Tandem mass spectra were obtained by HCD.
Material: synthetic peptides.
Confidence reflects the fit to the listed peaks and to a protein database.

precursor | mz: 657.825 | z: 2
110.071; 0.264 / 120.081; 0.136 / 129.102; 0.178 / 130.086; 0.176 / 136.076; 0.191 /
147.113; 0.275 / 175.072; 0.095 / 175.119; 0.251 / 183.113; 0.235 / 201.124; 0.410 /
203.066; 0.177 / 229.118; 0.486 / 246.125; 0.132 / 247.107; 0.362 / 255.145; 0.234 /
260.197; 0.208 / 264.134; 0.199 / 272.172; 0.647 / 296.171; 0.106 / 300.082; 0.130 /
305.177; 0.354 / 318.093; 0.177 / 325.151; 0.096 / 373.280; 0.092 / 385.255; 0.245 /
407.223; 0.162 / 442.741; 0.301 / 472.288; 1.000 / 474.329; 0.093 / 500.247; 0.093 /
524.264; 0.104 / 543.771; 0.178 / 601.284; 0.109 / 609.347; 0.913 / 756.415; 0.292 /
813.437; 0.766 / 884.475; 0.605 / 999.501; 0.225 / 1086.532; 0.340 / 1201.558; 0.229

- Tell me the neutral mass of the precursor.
  The value is 1313.635 Da, the product of (m/z − 1.00728) and 2.

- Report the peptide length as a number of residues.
  Number of residues: 12.

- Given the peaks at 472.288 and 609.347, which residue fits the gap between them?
  Delta = 137.059; match: histidine (H) (residue mass 137.059).

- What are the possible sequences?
  LDSDAGFHSLPR 0.99

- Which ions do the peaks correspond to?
  110.071 (imm H), 120.081 (imm F), 175.072 (DS-CO internal), 175.119 (y1), 201.124 (a2), 203.066 (DS internal), 229.118 (b2), 255.145 (y2-NH3), 272.172 (y2), 300.082 (DSD-H2O internal), 318.093 (DSD internal), 385.255 (y3), 407.223 (y7²⁺), 442.741 (y8²⁺), 472.288 (y4), 543.771 (y10²⁺), 601.284 (y11²⁺), 609.347 (y5), 756.415 (y6), 813.437 (y7), 884.475 (y8), 999.501 (y9), 1086.532 (y10), 1201.558 (y11)

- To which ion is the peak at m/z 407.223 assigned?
  The identity of the m/z 407.223 peak is y7²⁺: the last 7 residues (GFHSLPR), charge 2+.

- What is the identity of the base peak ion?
  That's y4 at m/z 472.288, in other words the last 4 residues (SLPR), charge 1+.